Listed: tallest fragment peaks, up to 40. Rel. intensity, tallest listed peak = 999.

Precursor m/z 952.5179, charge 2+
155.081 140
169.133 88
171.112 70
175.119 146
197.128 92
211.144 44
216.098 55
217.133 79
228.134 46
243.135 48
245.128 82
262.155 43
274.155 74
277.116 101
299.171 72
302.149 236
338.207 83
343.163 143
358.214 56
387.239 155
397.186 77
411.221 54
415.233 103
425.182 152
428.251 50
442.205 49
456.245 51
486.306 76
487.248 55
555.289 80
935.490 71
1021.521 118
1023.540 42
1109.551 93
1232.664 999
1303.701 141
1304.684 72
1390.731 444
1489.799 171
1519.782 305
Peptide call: GPFLVSAPLSTIINW[Trp->Kynurenin]ER [more likely than not, 80%]
Identified fragments:
155.081 140 b2
169.133 88 none
171.112 70 none
175.119 146 y1
197.128 92 none
211.144 44 int(PL)
216.098 55 none
217.133 79 int(PF-CO)
228.134 46 int(IN)
243.135 48 none
245.128 82 int(PF)
262.155 43 none
274.155 74 a3
277.116 101 none
299.171 72 none
302.149 236 b3
338.207 83 none
343.163 143 none
358.214 56 int(PFL)
387.239 155 a4
397.186 77 none
411.221 54 none
415.233 103 b4
425.182 152 none
428.251 50 none
442.205 49 none
456.245 51 none
486.306 76 none
487.248 55 none
555.289 80 none
935.490 71 y7
1021.521 118 none
1023.540 42 none
1109.551 93 none
1232.664 999 y10
1303.701 141 y11
1304.684 72 none
1390.731 444 y12
1489.799 171 y13
1519.782 305 none

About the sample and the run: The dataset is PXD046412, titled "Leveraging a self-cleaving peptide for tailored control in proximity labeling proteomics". Species of origin: Homo sapiens. Sample details: material: cells; extract: streptavidin pull-down of biotinylated proteins. The protease here was trypsin. Instrument of acquisition: Q Exactive HF. Fragment m/z values are singly charged equivalents where a charge could be assigned, and as recorded otherwise.